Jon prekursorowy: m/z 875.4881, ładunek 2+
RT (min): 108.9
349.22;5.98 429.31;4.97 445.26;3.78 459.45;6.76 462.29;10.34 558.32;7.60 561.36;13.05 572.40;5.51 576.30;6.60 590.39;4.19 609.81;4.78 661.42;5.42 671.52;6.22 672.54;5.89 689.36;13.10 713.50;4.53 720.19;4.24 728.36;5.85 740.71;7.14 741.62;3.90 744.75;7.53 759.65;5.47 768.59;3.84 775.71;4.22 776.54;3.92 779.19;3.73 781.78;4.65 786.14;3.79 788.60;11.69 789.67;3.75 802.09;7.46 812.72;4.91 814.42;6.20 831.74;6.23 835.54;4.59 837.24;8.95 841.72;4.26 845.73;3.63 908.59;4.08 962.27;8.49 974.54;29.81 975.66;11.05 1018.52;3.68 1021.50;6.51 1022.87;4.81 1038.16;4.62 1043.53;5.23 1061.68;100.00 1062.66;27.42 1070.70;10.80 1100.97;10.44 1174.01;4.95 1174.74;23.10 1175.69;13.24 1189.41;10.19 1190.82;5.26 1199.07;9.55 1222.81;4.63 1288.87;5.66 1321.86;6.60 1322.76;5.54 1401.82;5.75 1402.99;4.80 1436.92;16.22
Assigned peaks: 1061.68 -> y10, 974.54 -> y9, 1062.66 -> y10 iso1, 1174.74 -> y11, 1436.92 -> y13, 1175.69 -> y11 iso1, 689.36 -> b6, 561.36 -> y5, 788.60 -> y7, 975.66 -> y9 iso1, 462.29 -> y4, 1189.41 -> b11, 962.27 -> b9, 558.32 -> b5-H2O, 576.30 -> b5, 1321.86 -> y12, 671.52 -> b6-H2O, 349.22 -> y3, 1401.82 -> b13, 1288.87 -> b12, 1322.76 -> y12 iso1, 1043.53 -> y10-H2O, 429.31 -> b4, 1402.99 -> b13 iso1, 768.59 -> y14^2, 445.26 -> y4-NH3, 789.67 -> y7 iso1
Plausible peptides:
1. TLVDFISDANIVLTTK (confidence 99%)
Formula: C79H132N18O26
Calculated monoisotopic mass: 1748.9560 Da
Precursor mass error: +3.2 ppm
Share of listed intensity explained: 64%
Backbone bonds with an ion: 10 of 15
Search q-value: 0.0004
Protein match: Uncharacterized protein (mhp496, Q600F9)
Residues: 402-417
Species: Mesomycoplasma hyopneumoniae

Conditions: The study's record names Mesomycoplasma hyopneumoniae 232 and Mycoplasma feriruminatoris. Recorded for this sample: strain: 232; material: cells; medium: Hayflick medium without glucose with 0.5% sodium pyruvate; time: 48 h growth. Proteins were subjected to digestion with trypsin. Spectra were acquired by CID fragmentation; the instrument was LTQ Orbitrap Velos. Fragment tolerance: 0.5 m/z.